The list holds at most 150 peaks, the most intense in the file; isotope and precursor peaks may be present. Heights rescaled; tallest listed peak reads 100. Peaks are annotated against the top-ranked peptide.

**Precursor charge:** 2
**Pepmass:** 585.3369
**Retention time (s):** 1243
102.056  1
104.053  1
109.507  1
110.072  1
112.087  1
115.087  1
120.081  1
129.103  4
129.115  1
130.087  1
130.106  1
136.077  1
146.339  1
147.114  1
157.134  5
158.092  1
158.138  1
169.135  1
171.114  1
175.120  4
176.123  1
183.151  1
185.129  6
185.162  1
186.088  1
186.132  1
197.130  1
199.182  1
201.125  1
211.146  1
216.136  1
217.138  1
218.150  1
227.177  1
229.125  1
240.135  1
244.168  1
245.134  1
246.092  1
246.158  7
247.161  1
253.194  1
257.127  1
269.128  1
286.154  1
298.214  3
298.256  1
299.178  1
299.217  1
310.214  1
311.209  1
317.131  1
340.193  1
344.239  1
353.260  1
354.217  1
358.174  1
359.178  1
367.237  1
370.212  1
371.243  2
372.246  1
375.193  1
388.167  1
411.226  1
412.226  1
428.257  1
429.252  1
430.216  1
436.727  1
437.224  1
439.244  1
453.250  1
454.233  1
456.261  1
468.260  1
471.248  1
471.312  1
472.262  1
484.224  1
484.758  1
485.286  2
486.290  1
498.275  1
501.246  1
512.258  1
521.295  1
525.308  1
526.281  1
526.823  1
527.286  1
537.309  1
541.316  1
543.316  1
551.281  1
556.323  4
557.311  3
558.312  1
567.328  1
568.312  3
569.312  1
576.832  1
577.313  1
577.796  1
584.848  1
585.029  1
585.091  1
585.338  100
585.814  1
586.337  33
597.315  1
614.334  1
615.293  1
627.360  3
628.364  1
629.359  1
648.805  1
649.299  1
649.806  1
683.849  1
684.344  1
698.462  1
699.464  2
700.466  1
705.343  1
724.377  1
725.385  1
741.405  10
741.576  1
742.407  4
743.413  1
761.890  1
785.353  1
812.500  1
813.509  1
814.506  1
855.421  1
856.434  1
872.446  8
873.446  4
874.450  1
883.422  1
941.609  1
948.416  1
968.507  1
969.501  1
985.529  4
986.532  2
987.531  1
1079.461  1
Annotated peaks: 104.05 immonium M, 112.09 immonium R-NH3, 129.12 immonium R, 157.13 a2, 158.09 y1-NH3, 158.14 a2 M+1, 169.14 internal PV-CO, 175.12 y1, 176.12 y1 M+1, 185.13 b2, 186.09 internal NA, 186.13 b2 M+1, 197.13 internal PV, 199.18 internal LL-CO, 217.14 internal LM-CO, 227.18 internal LL, 245.13 internal LM, 246.09 internal MN, 257.13 internal NAA, 298.21 b3, 299.22 b3 M+1, 317.13 internal MNA, 354.22 y3-NH3, 359.18 internal LMN, 371.24 y3, 372.25 y3 M+1, 388.17 internal MNAA, 429.25 b4, 430.22 internal LMNA, 436.73 y8++, 468.26 y4-NH3, 472.26 internal LLMN, 484.76 y9-NH3++, 485.29 y4, 486.29 y4 M+1, 556.32 y5, 586.34 a6, 597.32 b6-NH3, 614.33 b6, 627.36 y6, 628.36 y6 M+1, 724.38 y7-NH3, 725.39 y7-NH3 M+1, 741.41 y7, 742.41 y7 M+1, 743.41 y7 M+2, 855.42 y8-NH3, 872.45 y8, 873.45 y8 M+1, 874.45 y8 M+2, 968.51 y9-NH3, 985.53 y9, 986.53 y9 M+1, 987.53 y9 M+2
Leading candidate: ALLMNAANPVR
Estimated confidence: 90%
Modifications: none | Chemical formula: C50H88N16O14S | Monoisotopic mass: 1168.6387 Da | Precursor mass error: +17.6 ppm | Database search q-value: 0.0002 | Neutral mass: 1168.659 Da

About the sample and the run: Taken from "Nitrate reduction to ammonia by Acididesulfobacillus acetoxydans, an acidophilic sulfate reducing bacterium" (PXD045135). Taxon: Acididesulfobacillus acetoxydans. The protein sample was treated with trypsin for digestion. Instrument = Orbitrap Exploris 480; fragmentation = HCD.